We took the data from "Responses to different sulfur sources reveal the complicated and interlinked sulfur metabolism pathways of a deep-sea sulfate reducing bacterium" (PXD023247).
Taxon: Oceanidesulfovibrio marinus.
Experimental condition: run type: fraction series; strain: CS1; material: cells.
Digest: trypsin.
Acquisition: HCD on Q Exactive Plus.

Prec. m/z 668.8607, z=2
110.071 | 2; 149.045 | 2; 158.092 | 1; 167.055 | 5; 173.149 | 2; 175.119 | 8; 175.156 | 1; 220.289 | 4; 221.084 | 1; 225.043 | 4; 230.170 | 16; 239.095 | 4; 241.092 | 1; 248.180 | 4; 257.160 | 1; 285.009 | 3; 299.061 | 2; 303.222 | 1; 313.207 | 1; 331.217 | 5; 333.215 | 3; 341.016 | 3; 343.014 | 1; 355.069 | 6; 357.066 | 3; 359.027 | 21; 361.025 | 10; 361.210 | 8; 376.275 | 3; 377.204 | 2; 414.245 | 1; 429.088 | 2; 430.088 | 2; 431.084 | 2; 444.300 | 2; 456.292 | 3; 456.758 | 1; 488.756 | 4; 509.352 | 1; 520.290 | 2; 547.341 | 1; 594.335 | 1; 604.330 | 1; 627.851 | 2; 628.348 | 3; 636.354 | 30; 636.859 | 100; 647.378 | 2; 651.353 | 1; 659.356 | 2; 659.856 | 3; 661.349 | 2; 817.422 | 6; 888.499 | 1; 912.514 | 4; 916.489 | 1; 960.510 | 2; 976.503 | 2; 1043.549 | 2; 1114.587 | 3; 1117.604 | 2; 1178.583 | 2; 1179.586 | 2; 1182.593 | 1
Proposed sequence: [+229.1629]-TLSGGGDVM[+15.9949]VR
ID confidence: 90%
Monoisotopic mass: 1335.7019 Da | Error: +3.7 ppm | Explained intensity: 46% | Cleavages seen: 5 of 10 | Order not fixed by the main ion series: S3-D7, M9-V10
Peak labels: {"158.092": "y1-NH3+", "175.119": "y1+", "230.170": "intact tag", "257.160": "y2-NH3+", "303.222": "a1+", "331.217": "b1+", "444.300": "b2+", "456.292": "y4-CH4SO+", "520.290": "y4+", "636.859": "p-CH4SO++", "659.856": "p-H2O++", "817.422": "b7+", "888.499": "a8+", "916.489": "b8+"}